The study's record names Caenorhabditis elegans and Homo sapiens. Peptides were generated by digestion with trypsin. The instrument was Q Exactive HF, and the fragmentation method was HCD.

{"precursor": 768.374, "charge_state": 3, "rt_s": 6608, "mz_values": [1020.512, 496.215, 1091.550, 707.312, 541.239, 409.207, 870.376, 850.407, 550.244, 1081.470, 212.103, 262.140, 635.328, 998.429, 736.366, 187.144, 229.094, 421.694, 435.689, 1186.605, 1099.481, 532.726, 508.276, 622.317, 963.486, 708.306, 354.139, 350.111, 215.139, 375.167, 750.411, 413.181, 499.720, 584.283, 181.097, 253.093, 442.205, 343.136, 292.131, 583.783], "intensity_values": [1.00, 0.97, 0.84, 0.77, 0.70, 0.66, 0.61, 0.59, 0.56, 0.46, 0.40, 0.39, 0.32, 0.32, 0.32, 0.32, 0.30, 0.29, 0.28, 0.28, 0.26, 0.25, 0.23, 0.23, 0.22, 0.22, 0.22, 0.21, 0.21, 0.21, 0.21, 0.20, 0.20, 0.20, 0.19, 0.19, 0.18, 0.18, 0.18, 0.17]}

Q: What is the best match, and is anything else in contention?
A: AATHDPNYQTLAGLNNNVFDK
Chance of being right: 99%
Close rivals: nothing close

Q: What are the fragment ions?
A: 262.140 = y2, 409.207 = y3, 508.276 = y4, 622.317 = y5, 736.366 = y6, 850.407 = y7, 963.486 = y8, 1020.512 = y9, 1091.550 = y10, 496.215 = b5, 707.312 = b7, 870.376 = b8, 435.689 = b8²⁺, 998.429 = b9, 499.720 = b9²⁺, 1099.481 = b10, 550.244 = b10²⁺, 1081.470 = b10-H2O, 541.239 = b10-H2O²⁺, 187.144 = int(TL-CO), 212.103 = int(PN), 215.139 = int(TL), 229.094 = int(NN), 253.093 = int(HD), 292.131 = int(YQ), 343.136 = int(NNN), 354.139 = int(THD), 375.167 = int(PNY), 442.205 = int(NNNV)

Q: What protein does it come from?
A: Collagen triple helix repeat protein (CELE_F42H11.1, G5EBJ0, Caenorhabditis elegans), residues 197 to 217; it is shared, with other genes numbering 2.

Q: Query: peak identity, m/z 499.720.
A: The peak at m/z 499.720 comes from b9²⁺, that is, the first 9 residues (AATHDPNYQ), charge 2+.

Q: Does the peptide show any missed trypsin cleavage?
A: The peptide contains none.